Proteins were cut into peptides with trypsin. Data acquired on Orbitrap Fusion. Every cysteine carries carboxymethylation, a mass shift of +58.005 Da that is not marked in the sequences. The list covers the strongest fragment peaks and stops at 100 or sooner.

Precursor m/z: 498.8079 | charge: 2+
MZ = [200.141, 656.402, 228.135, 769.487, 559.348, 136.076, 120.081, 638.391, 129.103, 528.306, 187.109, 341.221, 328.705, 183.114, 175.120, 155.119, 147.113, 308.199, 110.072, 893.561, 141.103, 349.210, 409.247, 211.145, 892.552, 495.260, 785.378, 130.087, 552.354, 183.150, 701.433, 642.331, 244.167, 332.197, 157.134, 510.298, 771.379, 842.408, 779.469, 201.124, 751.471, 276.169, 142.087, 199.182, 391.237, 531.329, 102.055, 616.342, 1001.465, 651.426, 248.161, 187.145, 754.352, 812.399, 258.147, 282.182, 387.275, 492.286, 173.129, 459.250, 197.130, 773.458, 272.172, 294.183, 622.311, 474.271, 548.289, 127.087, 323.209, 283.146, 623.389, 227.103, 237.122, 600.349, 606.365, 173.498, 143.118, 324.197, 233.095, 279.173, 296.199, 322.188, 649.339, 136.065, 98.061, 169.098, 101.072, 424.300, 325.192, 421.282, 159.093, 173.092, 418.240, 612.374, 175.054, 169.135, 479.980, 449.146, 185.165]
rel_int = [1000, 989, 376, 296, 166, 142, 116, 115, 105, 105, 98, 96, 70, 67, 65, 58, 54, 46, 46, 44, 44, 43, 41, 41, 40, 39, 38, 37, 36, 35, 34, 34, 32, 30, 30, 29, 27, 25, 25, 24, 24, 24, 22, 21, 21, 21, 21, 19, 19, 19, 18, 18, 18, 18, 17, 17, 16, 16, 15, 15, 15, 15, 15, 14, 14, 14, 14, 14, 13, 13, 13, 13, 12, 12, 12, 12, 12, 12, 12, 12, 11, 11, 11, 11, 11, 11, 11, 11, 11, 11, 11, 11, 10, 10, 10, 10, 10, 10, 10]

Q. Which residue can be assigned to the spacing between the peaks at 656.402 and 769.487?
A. Observed 113.085, residue mass 113.084, matched to leucine or isoleucine (L/I).

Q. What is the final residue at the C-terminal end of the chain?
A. K = lysine.

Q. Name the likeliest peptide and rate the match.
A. NIIPPLTTK (near certain, 99%)

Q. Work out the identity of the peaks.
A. y(1)-H2O 129.10; y(1)-NH3 130.09; y(1) 147.11; int(IP-CO) 183.15; a(2) 200.14; int(IP) 211.15; b(2) 228.14; y(2) 248.16; int(IPP) 308.20; b(3)-H2O 323.21; b(3)-NH3 324.20; y(6)++ 328.71; b(3) 341.22; y(3) 349.21; int(PPLT) 409.25; int(IIPP) 421.28; int(PPLTT) 510.30; y(5) 559.35; y(6)-H2O 638.39; y(6) 656.40; y(7)-H2O 751.47; y(7) 769.49